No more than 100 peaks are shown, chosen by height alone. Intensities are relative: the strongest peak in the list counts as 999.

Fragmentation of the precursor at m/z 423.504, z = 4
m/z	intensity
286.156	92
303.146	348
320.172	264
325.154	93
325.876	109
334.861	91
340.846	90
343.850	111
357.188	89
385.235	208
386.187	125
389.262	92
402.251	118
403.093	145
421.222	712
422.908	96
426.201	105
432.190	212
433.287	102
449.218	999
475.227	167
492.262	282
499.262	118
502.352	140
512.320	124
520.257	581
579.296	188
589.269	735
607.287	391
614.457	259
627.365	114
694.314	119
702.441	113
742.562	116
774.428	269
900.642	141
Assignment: YREASSPSAKKKLLL - confident, 99%
PTMs: none | Formula: C76H131N21O22 | Taxon: Camelus dromedarius | Measured neutral mass: 1689.987 Da
Explained peaks: 286.16 internal RE, 303.15 b2-NH3, 320.17 b2, 357.19 internal REA, 421.22 a3, 432.19 b3-NH3, 449.22 b3, 475.23 b9(2+), 492.26 a4, 512.32 internal PSAKK, 520.26 b4, 579.30 a5, 589.27 b5-H2O, 607.29 b5, 614.46 y5, 694.31 b6, 742.56 y6, 900.64 y8

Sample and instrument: The sample comes from Camelus dromedarius. Sample conditions: run type: fraction series; material: supraoptic nucleus; setting: winter; extract: aqueous 2,5-dihydroxybenzoic acid extract, C18 HPLC fraction. Take into account that no protease digestion was applied to these peptides. Acquired on impact HD.